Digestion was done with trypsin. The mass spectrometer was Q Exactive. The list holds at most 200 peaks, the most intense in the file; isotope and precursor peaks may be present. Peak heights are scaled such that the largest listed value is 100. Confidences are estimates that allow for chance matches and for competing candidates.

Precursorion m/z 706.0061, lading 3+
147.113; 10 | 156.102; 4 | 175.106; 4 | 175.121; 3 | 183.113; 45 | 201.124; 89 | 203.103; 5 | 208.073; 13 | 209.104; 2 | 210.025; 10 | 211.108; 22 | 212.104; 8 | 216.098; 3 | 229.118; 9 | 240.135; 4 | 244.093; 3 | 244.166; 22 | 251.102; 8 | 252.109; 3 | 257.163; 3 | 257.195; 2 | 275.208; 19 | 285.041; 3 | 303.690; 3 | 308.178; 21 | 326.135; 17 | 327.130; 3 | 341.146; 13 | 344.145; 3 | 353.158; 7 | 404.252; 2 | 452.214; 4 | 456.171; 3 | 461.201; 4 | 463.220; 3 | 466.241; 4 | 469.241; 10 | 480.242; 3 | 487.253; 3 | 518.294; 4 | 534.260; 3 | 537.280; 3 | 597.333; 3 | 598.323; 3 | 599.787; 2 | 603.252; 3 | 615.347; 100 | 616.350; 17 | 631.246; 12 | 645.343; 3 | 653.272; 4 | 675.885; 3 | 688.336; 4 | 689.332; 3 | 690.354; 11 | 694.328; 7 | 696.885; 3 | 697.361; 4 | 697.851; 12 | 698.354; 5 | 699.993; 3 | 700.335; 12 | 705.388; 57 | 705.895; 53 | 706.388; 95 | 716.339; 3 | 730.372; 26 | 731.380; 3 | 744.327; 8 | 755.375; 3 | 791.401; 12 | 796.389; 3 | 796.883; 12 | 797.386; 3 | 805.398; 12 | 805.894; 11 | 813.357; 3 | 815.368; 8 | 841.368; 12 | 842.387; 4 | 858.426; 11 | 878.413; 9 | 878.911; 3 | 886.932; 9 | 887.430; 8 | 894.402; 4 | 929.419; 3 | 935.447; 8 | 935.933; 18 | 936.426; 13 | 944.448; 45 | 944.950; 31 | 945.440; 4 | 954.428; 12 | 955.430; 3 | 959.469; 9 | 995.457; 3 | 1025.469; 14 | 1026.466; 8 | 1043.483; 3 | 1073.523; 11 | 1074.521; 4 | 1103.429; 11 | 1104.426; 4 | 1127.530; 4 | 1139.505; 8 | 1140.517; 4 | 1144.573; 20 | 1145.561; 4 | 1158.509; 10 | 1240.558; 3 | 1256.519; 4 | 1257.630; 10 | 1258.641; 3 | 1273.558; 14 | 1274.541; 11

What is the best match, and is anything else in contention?
EVDYTNHLANTQDPNEKK
ID confidence: almost certain, 99%

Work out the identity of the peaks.
y1 (147.113), a2 (201.124), b2-H2O (211.108), int PN (212.104), int TN (216.098), b2 (229.118), int QD (244.093), int NH (252.109), y2-H2O (257.195), y2 (275.208), y5 2+ (308.178), b3-H2O (326.135), int DPN (327.130), int QDP (341.146), b3 (344.145), int TNH (353.158), y3 (404.252), int DPNE (456.171), int TNHL (466.241), int PNEK (469.241), y8 2+ (480.242), y4 (518.294), y5-H2O (597.333), y5-NH3 (598.323), y5 (615.347), y5 isotope (616.350), y12 2+ (697.851), y12 2+ isotope (698.354), prec-H2O 3+ (699.993), prec-NH3 3+ (700.335), y6 (730.372), y6 isotope (731.380), y14-H2O 2+ (796.389), y14-NH3 2+ (796.883), y14-NH3 2+ isotope (797.386), y14 2+ (805.398), y14 2+ isotope (805.894), y7 (858.426), y15-NH3 2+ (878.413), y15-NH3 2+ isotope (878.911), y15 2+ (886.932), y15 2+ isotope (887.430), y16-H2O 2+ (935.447), y16-NH3 2+ (935.933), y16 2+ (944.448), y16 2+ isotope (944.950), b8-H2O (954.428), b8-H2O isotope (955.430), y8 (959.469), b9-H2O (1025.469), b9-H2O isotope (1026.466), b9 (1043.483), y9 (1073.523), y9 isotope (1074.521), y10-NH3 (1127.530), b10-H2O (1139.505), b10-H2O isotope (1140.517), y10 (1144.573), b11-H2O (1240.558), y11 (1257.630), y11 isotope (1258.641)

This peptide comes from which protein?
Peptidase S41 (C5615_01775, A0A2S8J647, Burkholderia cepacia), residues 397 to 414; number of other genes with the same peptide: 17.

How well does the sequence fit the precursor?
The error is +4.5 ppm, given a calculated m/z of 706.0029.

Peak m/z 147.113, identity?
Peak at m/z 147.113, assigned y1: the last residue (K), charge 1+.